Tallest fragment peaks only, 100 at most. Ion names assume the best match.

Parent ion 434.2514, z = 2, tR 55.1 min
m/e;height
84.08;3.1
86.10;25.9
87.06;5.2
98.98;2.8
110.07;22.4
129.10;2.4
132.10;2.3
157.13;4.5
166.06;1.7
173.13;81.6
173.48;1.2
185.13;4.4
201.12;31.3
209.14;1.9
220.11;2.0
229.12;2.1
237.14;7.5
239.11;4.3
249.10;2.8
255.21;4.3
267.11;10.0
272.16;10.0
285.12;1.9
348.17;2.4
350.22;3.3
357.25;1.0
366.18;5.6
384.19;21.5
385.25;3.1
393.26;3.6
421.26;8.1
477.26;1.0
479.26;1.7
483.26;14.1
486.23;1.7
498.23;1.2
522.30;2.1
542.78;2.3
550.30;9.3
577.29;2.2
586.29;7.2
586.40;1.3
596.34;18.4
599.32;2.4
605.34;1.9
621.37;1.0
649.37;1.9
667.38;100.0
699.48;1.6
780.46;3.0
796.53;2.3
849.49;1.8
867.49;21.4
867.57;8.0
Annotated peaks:
86.10  L/I immonium
110.07  H immonium
157.13  internal-LA-CO
173.13  a2
185.13  internal-LA
201.12  b2
209.14  internal-VH-CO
229.12  y2-H2O
237.14  internal-VH
239.11  internal-HE-CO
249.10  internal-HE-H2O
267.11  internal-HE
272.16  b3
350.22  internal-LVH
357.25  a4
366.18  y3-H2O
384.19  y3
385.25  b4
421.26  internal-ALVH
479.26  internal-LVHE
483.26  y4
596.34  y5
621.37  b6
649.37  y6-H2O
667.38  y6
780.46  y7
867.49  precursor
Candidates, best first:
#1 SLALVHEV (prob. 99%)
Modifications: none; Elemental formula: C39H66N10O12; Monoisotopic mass: 866.4862 Da; Share of listed intensity explained: 84%; Backbone bonds with an ion: 6 of 7; Protein's organism: Homo sapiens; Observed mass: 866.488 Da; Residues the ladder does not order: E7-V8

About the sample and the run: Sample: Homo sapiens. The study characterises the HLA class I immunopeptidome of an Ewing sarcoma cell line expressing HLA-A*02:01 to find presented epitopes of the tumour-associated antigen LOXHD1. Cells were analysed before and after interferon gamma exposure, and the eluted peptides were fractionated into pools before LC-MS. Conditions of this sample: run type: fraction series; strain: SK-N-MC expressing HLA-A*02:01; material: cells; health: Ewing sarcoma; treatment: untreated; extract: HLA class I peptides (bb7.2 immunoprecipitation); fraction: 10. Was there a digestion step? No, the peptides were measured without protease treatment. Mass spectrometer: Orbitrap Fusion.